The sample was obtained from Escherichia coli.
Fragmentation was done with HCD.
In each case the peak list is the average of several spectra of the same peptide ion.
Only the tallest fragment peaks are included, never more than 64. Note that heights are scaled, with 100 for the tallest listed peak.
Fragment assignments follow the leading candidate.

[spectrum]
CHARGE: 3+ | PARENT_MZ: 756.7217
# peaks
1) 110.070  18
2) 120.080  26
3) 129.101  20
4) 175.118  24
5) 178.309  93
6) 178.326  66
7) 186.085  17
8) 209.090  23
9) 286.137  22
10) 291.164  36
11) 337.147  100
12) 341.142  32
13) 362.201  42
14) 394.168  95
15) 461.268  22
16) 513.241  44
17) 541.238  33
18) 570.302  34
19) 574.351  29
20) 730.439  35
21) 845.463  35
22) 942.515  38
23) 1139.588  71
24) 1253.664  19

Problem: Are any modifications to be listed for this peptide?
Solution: Yes. Present: cyclisation to pyroglutamate on E1 and deamidation on N15.

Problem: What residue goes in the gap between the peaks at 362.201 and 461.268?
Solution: For a gap of 99.067, the match is valine (V), with residue mass 99.068.

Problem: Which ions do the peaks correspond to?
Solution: 291.164 y3; 362.201 y4; 461.268 y5; 574.351 y6; 730.439 y8; 845.463 y9; 942.515 y10; 209.090 b2; 337.147 b3; 394.168 b4; 541.238 b5; 129.101 y1-H2O; 1139.588 y12-H2O; 570.302 y12-H2O^2+; 1253.664 y13-NH3; 513.241 a5; 186.085 QG internal; 286.137 VAD internal; 120.080 imm F

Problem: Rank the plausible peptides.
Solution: E[Glu->pyro-Glu]PQGFVADATINTPN[Deamidated]GVLVASGK (99%)

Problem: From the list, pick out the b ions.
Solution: b2, b3, b4 and b5.

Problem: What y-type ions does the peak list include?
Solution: y3, y4, y5, y6, y8, y9 and y10.

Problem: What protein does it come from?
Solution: Ribosome-associated inhibitor A (raiA, P0AD49), residues 44 to 66.

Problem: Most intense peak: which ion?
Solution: At m/z 337.147: b3, corresponding to the first 3 residues (EPQ), charge 1+.